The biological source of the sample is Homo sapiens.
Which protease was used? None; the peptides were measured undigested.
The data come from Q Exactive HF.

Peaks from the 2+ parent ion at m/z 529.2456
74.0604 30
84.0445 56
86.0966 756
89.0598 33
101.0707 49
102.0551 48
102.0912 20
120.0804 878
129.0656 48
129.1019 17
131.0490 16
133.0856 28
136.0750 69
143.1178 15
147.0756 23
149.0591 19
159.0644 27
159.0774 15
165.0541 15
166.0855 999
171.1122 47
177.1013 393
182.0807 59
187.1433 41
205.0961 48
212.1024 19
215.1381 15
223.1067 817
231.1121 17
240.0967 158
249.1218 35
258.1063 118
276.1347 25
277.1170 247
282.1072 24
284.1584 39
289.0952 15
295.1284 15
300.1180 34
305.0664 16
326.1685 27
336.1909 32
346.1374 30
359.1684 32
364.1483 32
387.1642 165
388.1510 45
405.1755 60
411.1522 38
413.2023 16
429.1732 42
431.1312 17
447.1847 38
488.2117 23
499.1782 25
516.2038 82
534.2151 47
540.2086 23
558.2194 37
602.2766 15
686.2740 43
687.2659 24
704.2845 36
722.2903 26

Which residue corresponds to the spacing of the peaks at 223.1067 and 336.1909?
A gap of 113.0842 fits leucine or isoleucine (L/I), residue mass 113.0841.

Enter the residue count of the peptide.
Peptide length = 9 residues.

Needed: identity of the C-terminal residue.
That is phenylalanine (F).

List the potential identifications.
EQFESTIGF, 0.99

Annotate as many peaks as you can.
74.0604 → imm(T)
84.0445 → imm(E-H2O)
86.0966 → imm(L/I)
101.0707 → imm(Q)
102.0551 → a(1)
120.0804 → imm(F)
143.1178 → int. IG-CO
166.0855 → y(1)
171.1122 → int. IG
187.1433 → int. TI-CO
205.0961 → y(2)-H2O
215.1381 → int. TI
223.1067 → y(2)
240.0967 → b(2)-H2O
249.1218 → int. FE-CO
258.1063 → b(2)
276.1347 → int. QF
277.1170 → int. FE
336.1909 → y(3)
346.1374 → int. FES-H2O
364.1483 → int. FES
387.1642 → b(3)-H2O
388.1510 → b(3)-NH3
405.1755 → b(3)
516.2038 → b(4)-H2O
534.2151 → b(4)
704.2845 → b(6)-H2O
722.2903 → b(6)

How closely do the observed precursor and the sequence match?
Calculation gives m/z 529.2455, hence an error of +0.2 ppm.

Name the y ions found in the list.
y1, y2 and y3.